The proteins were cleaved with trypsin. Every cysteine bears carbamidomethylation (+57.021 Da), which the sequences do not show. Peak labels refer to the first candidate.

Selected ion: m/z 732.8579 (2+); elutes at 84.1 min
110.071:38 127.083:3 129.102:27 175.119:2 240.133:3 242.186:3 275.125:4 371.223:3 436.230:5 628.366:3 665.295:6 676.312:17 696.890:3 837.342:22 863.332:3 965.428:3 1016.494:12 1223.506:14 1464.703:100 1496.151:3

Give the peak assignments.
[(175.119, "y1+"), (436.230, "y3+"), (665.295, "y5+"), (837.342, "y7+"), (965.428, "y8+"), (1223.506, "y10+"), (676.312, "y11++"), (242.186, "b2+"), (371.223, "b3+"), (628.366, "b5+"), (1464.703, "prec+")]

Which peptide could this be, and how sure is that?
  LKEEKGDNDNFR: 99%

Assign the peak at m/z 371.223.
The peak at m/z 371.223 is b3+: the first 3 residues (LKE), charge 1+.